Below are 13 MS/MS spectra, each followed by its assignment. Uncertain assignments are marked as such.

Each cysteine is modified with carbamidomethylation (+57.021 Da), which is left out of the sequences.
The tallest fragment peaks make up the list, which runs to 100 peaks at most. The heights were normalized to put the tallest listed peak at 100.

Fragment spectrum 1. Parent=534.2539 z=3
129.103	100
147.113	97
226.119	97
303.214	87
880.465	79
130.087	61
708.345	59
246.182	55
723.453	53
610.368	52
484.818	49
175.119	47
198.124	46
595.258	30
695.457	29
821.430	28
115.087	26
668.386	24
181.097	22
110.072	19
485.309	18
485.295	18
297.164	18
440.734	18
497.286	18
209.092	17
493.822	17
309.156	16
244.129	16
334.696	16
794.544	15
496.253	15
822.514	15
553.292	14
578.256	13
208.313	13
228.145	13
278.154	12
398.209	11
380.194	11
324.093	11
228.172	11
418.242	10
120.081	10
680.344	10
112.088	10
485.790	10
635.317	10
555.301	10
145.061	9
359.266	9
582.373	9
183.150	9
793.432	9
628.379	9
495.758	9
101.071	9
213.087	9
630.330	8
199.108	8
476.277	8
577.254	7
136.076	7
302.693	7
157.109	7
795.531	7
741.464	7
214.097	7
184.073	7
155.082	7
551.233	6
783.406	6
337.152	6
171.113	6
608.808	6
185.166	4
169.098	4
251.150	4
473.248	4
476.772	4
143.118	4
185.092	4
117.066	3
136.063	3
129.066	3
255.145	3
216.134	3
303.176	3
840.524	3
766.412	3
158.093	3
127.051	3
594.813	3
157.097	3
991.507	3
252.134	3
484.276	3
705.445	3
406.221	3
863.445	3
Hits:
1. SGVAT(ph)PQPDLHDKR, firm, 99%
Cleavages seen: 10 of 13; Organism: Neurospora crassa
Ions assigned: 101.07 [imm(Q)], 110.07 [imm(H)], 112.09 [imm(R-NH3)], 117.07 [a2], 127.05 [b2-H2O], 145.06 [b2], 157.11 [y1-H2O], 158.09 [y1-NH3], 175.12 [y1], 216.13 [a3], 226.12 [b3-H2O], 244.13 [b3], 278.15 [y4++], 303.21 [y2], 334.70 [y5++], 418.24 [y3], 440.73 [y7++], 495.76 [y8-H2O++], 496.25 [y8-NH3++], 553.29 [y9++], 555.30 [y4], 578.26 [int(PDLHD)], 594.81 [y10-H3PO4++], 630.33 [y11-H3PO4++], 668.39 [y5], 783.41 [y6], 863.45 [y7-NH3], 880.47 [y7]

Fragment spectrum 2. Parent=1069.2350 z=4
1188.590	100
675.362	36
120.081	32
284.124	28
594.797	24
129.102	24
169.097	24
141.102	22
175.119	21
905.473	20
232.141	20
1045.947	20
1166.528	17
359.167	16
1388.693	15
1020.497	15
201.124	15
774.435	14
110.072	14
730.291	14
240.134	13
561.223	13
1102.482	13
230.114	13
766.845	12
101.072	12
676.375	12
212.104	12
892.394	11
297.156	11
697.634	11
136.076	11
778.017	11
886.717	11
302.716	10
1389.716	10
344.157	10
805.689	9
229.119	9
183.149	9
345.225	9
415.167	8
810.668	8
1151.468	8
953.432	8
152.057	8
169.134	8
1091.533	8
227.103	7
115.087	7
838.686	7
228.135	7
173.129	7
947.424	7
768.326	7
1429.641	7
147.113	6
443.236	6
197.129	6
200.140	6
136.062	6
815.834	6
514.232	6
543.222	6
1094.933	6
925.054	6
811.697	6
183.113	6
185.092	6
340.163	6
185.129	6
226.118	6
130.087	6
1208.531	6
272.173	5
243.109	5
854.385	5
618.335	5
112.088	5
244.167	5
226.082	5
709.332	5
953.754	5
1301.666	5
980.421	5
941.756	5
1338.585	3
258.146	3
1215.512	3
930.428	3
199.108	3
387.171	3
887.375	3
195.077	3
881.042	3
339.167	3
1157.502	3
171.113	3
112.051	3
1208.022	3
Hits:
1. RSDSDAAS(ph)RGPPTHDENGEEIQTQNISIPADMVGCIIGR, tentative, 60%
2. RSDSDAASRGPPT(ph)HDENGEEIQTQNISIPADMVGCIIGR, speculative, 25%
3. RSDS(ph)DAASRGPPTHDENGEEIQTQNISIPADMVGCIIGR, speculative, 15%
Organism: Neurospora crassa
Ions assigned for the first candidate: 101.07 [imm(Q)], 110.07 [imm(H)], 112.09 [imm(R-NH3)], 141.10 [int(PA-CO)], 169.10 [int(PA)], 171.11 [int(IG)], 173.13 [int(IS-CO)], 175.12 [y1], 183.11 [int(IS-H2O)], 199.11 [int(PT)], 200.14 [int(NI-CO)], 201.12 [int(IS)], 212.10 [int(QT-H2O)], 228.14 [int(NI)], 230.11 [int(QT)], 232.14 [y2], 243.11 [int(QN)], 284.12 [int(PAD)], 344.16 [int(TQN)], 345.23 [y3], 359.17 [b3], 415.17 [int(PADM)], 514.23 [int(PADMV)], 543.22 [b5-H2O], 561.22 [b5], 594.80 [y11++], 618.34 [y5], 675.36 [y6], 709.33 [b14-H3PO4++], 730.29 [b20+++], 766.85 [b15-H3PO4++], 774.44 [y7], 810.67 [b22+++], 815.83 [b15++], 905.47 [y8], 925.05 [b25+++], 1020.50 [y9], 1045.95 [b20-H3PO4++], 1091.53 [y10], 1094.93 [b20++], 1102.48 [b21-H3PO4++], 1151.47 [b21++], 1166.53 [b22-H3PO4++], 1188.59 [y11], 1215.51 [b22++], 1301.67 [y12], 1388.69 [y13]

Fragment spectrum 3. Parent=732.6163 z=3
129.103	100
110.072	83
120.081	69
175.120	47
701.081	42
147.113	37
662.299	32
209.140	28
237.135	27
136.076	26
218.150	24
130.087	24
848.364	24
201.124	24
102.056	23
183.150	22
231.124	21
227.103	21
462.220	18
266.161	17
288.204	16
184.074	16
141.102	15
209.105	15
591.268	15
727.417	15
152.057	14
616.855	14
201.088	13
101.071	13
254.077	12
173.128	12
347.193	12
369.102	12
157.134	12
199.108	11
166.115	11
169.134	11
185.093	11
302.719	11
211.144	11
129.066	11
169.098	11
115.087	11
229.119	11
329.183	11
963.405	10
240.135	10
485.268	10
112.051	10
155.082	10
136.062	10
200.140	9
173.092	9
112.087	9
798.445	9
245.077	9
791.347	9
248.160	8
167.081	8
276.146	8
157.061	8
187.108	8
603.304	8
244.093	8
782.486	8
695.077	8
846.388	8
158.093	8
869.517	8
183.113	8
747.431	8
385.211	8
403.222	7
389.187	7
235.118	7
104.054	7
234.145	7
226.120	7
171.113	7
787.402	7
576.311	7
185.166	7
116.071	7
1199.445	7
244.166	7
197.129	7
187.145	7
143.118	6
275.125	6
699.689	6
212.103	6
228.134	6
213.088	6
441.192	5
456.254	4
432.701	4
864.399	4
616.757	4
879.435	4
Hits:
1. KHHAESSSS(ph)SDDGEAEDEAK, tentative, 50%
2. KHHAESSSSS(ph)DDGEAEDEAK, tentative, 45%
Organism: Neurospora crassa
Ions assigned for the first candidate: 102.06 [imm(E)], 110.07 [imm(H)], 129.10 [y1-H2O], 130.09 [y1-NH3], 147.11 [y1], 200.14 [y2-H2O], 201.12 [y2-NH3], 218.15 [y2], 229.12 [b4-NH3++], 266.16 [b2], 329.18 [y3-H2O], 347.19 [y3], 385.21 [b3-H2O], 389.19 [b7++], 403.22 [b3], 432.70 [b8++], 456.25 [b4-H2O], 462.22 [y4], 591.27 [y5], 603.30 [b5], 662.30 [y6], 791.35 [y7], 846.39 [b8-H2O], 848.36 [y8], 864.40 [b8], 963.41 [y9]

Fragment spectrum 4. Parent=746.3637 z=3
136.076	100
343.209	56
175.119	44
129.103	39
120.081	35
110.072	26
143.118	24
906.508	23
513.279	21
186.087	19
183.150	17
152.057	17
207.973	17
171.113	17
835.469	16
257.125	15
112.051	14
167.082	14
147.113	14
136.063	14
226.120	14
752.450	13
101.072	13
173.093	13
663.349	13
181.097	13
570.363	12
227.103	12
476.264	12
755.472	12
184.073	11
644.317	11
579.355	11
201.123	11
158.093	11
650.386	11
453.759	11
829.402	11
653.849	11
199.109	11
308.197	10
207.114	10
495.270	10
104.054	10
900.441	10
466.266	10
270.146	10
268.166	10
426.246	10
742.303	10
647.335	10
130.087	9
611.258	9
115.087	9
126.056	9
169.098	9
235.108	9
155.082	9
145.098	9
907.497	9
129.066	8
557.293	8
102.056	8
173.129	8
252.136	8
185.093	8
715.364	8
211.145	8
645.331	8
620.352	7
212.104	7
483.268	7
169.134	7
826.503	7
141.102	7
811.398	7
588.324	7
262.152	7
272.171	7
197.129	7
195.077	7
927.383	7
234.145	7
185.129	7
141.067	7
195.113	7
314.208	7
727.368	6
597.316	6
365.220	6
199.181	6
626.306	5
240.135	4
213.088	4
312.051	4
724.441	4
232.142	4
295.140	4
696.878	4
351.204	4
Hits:
1. GLPPLGTIAGQAYANAMST(ph)PAR, good, 90%
2. GLPPLGTIAGQAYANAMS(ph)TPAR, speculative, 5%
Cleavages seen: 8 of 21; Organism: Neurospora crassa
Ions assigned for the first candidate: 101.07 [imm(Q)], 104.05 [imm(M)], 136.08 [imm(Y)], 143.12 [a2], 158.09 [y1-NH3], 171.11 [b2], 175.12 [y1], 257.13 [int(AGQ)], 268.17 [b3], 308.20 [int(LPP)], 343.21 [y3], 365.22 [b4], 426.25 [y4-H3PO4], 466.27 [int(PPLGT)], 513.28 [y5-H3PO4], 579.36 [int(PPLGTI)], 611.26 [y5], 644.32 [y6-H3PO4], 715.36 [y7-H3PO4], 742.30 [y6], 829.40 [y8-H3PO4], 900.44 [y9-H3PO4], 927.38 [y8]

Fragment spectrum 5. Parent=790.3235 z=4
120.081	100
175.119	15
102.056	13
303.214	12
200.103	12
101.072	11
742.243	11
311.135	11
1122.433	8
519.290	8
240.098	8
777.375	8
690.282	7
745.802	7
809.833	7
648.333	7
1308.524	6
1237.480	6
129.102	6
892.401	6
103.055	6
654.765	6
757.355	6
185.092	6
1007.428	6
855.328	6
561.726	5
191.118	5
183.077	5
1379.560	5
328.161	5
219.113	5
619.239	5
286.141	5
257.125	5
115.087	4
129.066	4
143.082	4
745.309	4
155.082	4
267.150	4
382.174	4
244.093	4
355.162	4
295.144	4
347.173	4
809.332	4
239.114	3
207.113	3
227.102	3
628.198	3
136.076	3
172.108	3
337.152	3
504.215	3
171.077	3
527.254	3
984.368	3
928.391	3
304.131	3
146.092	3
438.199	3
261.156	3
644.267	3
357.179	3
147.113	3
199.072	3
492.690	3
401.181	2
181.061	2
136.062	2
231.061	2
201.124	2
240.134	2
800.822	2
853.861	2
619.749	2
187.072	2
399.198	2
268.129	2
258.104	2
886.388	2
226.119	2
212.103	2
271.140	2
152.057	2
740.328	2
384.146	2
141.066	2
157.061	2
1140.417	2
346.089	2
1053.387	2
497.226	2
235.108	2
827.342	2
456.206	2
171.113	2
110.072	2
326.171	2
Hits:
1. YPS(ph)AENLESSFFAQQAADDDDEESEKR, firm, 99%
Cleavages seen: 16 of 26; Organism: Neurospora crassa
Ions assigned: 101.07 [imm(Q)], 102.06 [imm(E)], 115.09 [int(AA-CO)], 120.08 [imm(F)], 136.08 [imm(Y)], 143.08 [int(AA)], 172.11 [int(AQ-CO)], 175.12 [y1], 187.07 [int(AD)], 191.12 [int(FA-CO)], 200.10 [int(AQ)], 207.11 [int(SF-CO)], 219.11 [int(FA)], 231.06 [int(DD)], 235.11 [int(SF)], 244.09 [int(EN)], 257.13 [int(QQ)], 267.15 [int(FF-CO)], 271.14 [int(QAA)], 295.14 [int(FF)], 303.21 [y2], 328.16 [int(AQQ)], 346.09 [int(DDD)], 347.17 [int(FAQ)], 357.18 [int(ENL)], 382.17 [int(SFF)], 399.20 [int(AQQA)], 401.18 [b4-H3PO4], 504.22 [y8++], 519.29 [y4], 561.73 [y9++], 619.24 [y10++], 628.20 [b5], 644.27 [b6-H3PO4], 648.33 [y5], 654.77 [y11++], 690.28 [y12++], 742.24 [b6], 745.31 [y13-H2O++], 745.80 [y13-NH3++], 757.36 [b7-H3PO4], 777.38 [y6], 809.33 [y14-H2O++], 809.83 [y14-NH3++], 853.86 [y15++], 855.33 [b7], 886.39 [b8-H3PO4], 892.40 [y7], 984.37 [b8], 1007.43 [y8], 1053.39 [b9-H2O], 1140.42 [b10-H2O], 1237.48 [y10], 1308.52 [y11], 1379.56 [y12]

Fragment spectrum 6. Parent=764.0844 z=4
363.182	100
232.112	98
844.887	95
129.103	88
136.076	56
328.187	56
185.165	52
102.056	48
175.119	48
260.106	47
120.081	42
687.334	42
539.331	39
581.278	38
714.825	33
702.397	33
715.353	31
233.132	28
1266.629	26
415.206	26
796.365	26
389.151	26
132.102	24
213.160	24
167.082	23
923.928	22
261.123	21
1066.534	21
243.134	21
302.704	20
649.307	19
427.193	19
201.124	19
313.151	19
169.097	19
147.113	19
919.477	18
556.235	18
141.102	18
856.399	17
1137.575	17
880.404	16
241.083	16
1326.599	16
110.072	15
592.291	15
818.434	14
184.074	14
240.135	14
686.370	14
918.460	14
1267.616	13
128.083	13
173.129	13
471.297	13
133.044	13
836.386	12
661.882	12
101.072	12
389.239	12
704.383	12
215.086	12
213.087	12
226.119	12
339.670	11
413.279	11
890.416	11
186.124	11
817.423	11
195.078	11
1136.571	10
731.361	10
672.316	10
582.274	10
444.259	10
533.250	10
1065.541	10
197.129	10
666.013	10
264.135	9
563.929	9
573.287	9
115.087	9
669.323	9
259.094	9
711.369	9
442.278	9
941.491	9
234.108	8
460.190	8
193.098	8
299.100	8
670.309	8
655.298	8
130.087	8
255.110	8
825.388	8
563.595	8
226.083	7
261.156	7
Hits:
1. GGSGRPS(ph)PPNGYSAPYMNGGGRPSPPDGMR, good, 85%
2. none of these, speculative, 15%
Cleavages seen: 12 of 29; Organism: Neurospora crassa
Ions assigned: 136.08 [imm(Y)], 175.12 [y1], 184.07 [b3-H2O], 339.67 [b8-H3PO4++], 363.18 [y3], 415.21 [b5], 563.60 [y16+++], 563.93 [y16+++ iso1], 581.28 [b7-H3PO4], 592.29 [y12++], 649.31 [y13++], 655.30 [y6-NH3], 672.32 [y6], 714.83 [y14++], 796.37 [y15++], 836.39 [y16-NH3++], 844.89 [y16++], 856.40 [y8], 880.40 [y17++], 923.93 [y18++]

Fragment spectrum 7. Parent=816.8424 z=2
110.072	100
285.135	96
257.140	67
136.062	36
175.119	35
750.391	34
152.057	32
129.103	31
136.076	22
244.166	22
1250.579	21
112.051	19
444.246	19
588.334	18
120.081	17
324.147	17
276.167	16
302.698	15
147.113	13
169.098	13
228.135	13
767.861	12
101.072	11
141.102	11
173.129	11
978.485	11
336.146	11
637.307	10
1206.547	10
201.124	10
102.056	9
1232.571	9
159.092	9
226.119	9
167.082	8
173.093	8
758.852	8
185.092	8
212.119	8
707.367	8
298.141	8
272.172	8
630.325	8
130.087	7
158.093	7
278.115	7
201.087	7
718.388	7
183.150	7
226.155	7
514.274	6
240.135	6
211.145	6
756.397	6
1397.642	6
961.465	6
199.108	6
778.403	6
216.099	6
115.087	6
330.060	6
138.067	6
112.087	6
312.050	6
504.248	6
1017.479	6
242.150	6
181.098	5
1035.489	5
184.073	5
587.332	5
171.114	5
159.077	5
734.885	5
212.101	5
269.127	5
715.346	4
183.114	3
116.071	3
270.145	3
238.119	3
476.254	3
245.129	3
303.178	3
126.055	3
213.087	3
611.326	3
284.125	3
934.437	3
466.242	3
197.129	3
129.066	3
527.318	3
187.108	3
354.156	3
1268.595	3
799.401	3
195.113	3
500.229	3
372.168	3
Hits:
1. HFSQTS(ph)DLGNYQR, fair, 65%
2. HFSQT(ph)SDLGNYQR, speculative, 35%
Organism: Neurospora crassa
Ions assigned for the first candidate: 101.07 [imm(Q)], 110.07 [imm(H)], 112.09 [imm(R-NH3)], 120.08 [imm(F)], 136.08 [imm(Y)], 158.09 [y1-NH3], 175.12 [y1], 257.14 [a2], 285.14 [b2], 303.18 [y2], 354.16 [b3-H2O], 372.17 [b3], 466.24 [y3], 500.23 [b4], 637.31 [y5], 750.39 [y6], 767.86 [p-H3PO4++], 934.44 [y8-H3PO4], 1035.49 [y9-H3PO4], 1250.58 [y11-H3PO4], 1397.64 [y12-H3PO4]

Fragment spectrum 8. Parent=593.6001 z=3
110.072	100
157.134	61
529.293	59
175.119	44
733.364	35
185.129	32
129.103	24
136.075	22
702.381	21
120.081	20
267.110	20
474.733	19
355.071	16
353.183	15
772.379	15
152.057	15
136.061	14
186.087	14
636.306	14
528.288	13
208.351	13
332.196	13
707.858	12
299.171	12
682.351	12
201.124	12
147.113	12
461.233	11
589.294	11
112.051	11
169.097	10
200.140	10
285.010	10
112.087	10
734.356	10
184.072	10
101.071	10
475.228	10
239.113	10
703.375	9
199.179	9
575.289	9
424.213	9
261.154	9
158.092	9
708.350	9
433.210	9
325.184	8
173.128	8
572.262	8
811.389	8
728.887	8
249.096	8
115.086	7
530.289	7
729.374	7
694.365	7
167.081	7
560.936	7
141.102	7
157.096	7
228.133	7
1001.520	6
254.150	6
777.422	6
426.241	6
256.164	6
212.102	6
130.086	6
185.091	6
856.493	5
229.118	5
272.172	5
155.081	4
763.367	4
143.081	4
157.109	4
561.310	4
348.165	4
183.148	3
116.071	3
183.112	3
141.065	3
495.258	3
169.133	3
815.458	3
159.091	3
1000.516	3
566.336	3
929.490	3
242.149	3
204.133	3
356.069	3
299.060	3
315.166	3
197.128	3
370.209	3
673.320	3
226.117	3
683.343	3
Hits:
1. HEVIRDDT(ph)PPSNYR, good, 90%
Cleavages seen: 5 of 13; Organism: Neurospora crassa
Ions assigned: 110.07 [imm(H)], 112.09 [imm(R-NH3)], 136.08 [imm(Y)], 157.11 [y1-H2O], 158.09 [y1-NH3], 175.12 [y1], 239.11 [a2], 249.10 [b2-H2O], 267.11 [b2], 348.17 [b3-H2O], 424.21 [b7-H2O++], 433.21 [b7++], 474.73 [b8-H3PO4++], 560.94 [p-H3PO4+++], 636.31 [y5], 707.86 [y12-H3PO4++], 733.36 [y6], 772.38 [y13-H3PO4++]

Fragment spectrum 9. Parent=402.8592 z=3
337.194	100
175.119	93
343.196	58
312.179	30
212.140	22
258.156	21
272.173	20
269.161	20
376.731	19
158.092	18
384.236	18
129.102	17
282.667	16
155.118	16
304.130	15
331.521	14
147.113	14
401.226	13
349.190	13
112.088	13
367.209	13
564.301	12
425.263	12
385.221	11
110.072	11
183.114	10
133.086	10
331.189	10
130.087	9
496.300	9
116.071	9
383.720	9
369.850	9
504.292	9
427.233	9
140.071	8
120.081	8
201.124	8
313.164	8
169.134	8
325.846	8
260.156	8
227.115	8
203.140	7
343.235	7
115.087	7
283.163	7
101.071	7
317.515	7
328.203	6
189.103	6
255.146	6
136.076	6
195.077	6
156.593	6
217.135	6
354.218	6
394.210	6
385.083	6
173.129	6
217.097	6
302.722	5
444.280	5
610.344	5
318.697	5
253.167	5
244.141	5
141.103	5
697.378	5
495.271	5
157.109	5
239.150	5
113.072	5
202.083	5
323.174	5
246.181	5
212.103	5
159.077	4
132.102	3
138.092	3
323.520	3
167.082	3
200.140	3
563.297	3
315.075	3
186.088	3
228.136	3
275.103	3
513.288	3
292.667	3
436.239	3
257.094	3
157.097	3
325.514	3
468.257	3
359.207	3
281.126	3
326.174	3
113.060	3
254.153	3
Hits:
1. QT(ph)SISNAIHR, tentative, 60%
2. QTS(ph)ISNAIHR, tentative, 40%
Organism: Neurospora crassa
Ions assigned for the first candidate: 101.07 [a1], 110.07 [imm(H)], 112.09 [imm(R-NH3)], 156.59 [y2++], 157.11 [y1-H2O], 158.09 [y1-NH3], 175.12 [y1], 212.10 [b2-H3PO4], 312.18 [y2], 349.19 [y6++], 425.26 [y3], 496.30 [y4], 610.34 [y5], 697.38 [y6]

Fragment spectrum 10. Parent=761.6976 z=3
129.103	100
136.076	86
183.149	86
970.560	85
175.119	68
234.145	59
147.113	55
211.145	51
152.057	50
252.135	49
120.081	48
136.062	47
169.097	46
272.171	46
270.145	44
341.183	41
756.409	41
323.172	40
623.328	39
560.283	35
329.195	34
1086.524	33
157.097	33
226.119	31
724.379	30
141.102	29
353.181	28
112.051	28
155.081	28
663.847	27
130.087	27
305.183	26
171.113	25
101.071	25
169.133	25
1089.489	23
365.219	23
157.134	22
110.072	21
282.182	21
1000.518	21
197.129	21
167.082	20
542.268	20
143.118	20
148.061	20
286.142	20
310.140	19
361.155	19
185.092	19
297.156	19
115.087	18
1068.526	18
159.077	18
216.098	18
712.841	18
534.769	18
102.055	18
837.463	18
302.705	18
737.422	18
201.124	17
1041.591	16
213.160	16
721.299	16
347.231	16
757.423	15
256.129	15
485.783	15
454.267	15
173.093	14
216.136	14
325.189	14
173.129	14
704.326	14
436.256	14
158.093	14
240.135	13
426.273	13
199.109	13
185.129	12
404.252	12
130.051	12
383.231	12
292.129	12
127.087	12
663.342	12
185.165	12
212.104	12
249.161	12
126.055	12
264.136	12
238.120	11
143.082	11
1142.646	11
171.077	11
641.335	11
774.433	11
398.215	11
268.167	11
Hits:
1. RSTGASPVQSDVYITPQS(ph)PGR, firm, 98%
Cleavages seen: 6 of 20; Organism: Neurospora crassa
Ions assigned: 101.07 [imm(Q)], 136.08 [imm(Y)], 158.09 [y1-NH3], 175.12 [y1], 329.20 [y3], 361.16 [y6++], 398.22 [y4-H3PO4], 534.77 [b11-H2O++], 542.27 [b6-H2O], 560.28 [b6], 623.33 [y6-H3PO4], 721.30 [y6], 724.38 [y7-H3PO4], 756.41 [b8], 837.46 [y8-H3PO4], 1000.52 [y9-H3PO4], 1068.53 [b11-H2O], 1086.52 [b11]

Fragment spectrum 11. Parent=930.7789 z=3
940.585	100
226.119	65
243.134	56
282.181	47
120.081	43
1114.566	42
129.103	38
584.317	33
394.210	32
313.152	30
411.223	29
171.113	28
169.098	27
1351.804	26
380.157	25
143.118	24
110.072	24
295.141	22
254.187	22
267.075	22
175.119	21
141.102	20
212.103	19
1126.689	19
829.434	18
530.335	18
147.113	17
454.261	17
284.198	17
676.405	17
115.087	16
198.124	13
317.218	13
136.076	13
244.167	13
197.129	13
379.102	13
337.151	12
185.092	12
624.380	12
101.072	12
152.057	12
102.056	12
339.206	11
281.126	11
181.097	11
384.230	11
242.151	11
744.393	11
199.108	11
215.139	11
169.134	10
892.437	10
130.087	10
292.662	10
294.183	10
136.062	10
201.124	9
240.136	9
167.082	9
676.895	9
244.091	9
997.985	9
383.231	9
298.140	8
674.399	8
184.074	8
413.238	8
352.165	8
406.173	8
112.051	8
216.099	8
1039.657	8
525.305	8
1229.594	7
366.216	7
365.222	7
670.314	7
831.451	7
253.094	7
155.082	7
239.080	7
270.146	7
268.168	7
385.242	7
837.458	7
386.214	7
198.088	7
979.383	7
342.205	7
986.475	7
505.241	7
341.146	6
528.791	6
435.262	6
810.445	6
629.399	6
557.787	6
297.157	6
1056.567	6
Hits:
1. GIIEVSVPNS(ph)PTTSVDPTSPEWNRK, tentative, 40%
2. GIIEVSVPNSPTTS(ph)VDPTSPEWNRK, speculative, 25%
3. GIIEVSVPNSPTT(ph)SVDPTSPEWNRK, speculative, 10%
4. GIIEVSVPNSPT(ph)TSVDPTSPEWNRK, speculative, 10%
Organism: Neurospora crassa
Ions assigned for the first candidate: 102.06 [imm(E)], 129.10 [y1-H2O], 130.09 [y1-NH3], 143.12 [a2], 147.11 [y1], 171.11 [b2], 284.20 [b3], 413.24 [b4], 557.79 [y9++], 829.43 [y6], 892.44 [y16-H3PO4++], 997.99 [y18-H3PO4++], 1114.57 [y9], 1229.59 [y10]

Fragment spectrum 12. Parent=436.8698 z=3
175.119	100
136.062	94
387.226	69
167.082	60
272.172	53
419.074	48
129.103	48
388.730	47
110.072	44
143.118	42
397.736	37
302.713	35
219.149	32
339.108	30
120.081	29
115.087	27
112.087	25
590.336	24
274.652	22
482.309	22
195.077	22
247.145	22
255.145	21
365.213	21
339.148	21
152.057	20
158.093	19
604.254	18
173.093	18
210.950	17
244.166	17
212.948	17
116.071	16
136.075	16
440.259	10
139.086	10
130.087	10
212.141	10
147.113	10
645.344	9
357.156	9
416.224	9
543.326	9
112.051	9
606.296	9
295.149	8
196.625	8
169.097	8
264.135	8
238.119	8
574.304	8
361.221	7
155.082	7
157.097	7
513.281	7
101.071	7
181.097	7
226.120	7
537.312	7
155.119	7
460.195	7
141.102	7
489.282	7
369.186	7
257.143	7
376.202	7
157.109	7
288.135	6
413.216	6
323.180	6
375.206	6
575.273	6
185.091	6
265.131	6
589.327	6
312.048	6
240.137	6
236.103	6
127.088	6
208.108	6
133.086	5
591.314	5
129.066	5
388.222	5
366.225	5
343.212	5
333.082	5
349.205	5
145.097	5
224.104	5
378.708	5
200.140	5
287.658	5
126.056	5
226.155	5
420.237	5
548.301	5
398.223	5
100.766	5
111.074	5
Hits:
1. AKESGGS(ph)VPGSPR, tentative, 55%
2. AKES(ph)GGSVPGSPR, speculative, 35%
Organism: Neurospora crassa
Ions assigned for the first candidate: 112.09 [imm(R-NH3)], 157.11 [y1-H2O], 158.09 [y1-NH3], 175.12 [y1], 200.14 [b2], 255.15 [y2-NH3], 257.14 [y5++], 272.17 [y2], 416.22 [y4], 513.28 [y5]

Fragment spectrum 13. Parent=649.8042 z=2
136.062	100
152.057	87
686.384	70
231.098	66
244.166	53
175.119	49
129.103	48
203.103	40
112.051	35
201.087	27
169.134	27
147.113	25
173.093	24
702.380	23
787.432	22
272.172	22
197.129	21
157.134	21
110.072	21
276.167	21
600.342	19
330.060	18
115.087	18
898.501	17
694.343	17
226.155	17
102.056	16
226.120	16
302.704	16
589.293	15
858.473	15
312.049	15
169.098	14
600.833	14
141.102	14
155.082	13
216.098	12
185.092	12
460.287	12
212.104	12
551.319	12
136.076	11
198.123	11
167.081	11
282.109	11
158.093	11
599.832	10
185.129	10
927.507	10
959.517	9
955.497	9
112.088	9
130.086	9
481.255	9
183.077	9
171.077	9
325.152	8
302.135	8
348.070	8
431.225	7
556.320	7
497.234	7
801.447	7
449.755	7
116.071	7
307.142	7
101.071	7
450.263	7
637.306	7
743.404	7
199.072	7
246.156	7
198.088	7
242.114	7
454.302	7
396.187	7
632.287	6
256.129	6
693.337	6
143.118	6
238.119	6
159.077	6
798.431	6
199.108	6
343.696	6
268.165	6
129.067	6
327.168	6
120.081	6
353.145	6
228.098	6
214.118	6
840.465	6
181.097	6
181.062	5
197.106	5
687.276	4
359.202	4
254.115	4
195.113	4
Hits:
1. AST(ph)TATPEATLR, fair, 65%
2. AS(ph)TTATPEATLR, speculative, 15%
3. ASTT(ph)ATPEATLR, speculative, 5%
Organism: Neurospora crassa
Ions assigned for the first candidate: 102.06 [imm(E)], 112.09 [imm(R-NH3)], 158.09 [y1-NH3], 159.08 [b2], 175.12 [y1], 242.11 [b3-H3PO4], 343.70 [y6++], 460.29 [y4], 686.38 [y6], 787.43 [y7], 840.47 [y8-H2O], 858.47 [y8], 959.52 [y9]

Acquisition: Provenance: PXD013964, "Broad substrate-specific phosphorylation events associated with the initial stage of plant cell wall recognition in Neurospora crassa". Origin (species): Neurospora crassa. Proteins were cut into peptides with trypsin. Instrument | Q Exactive.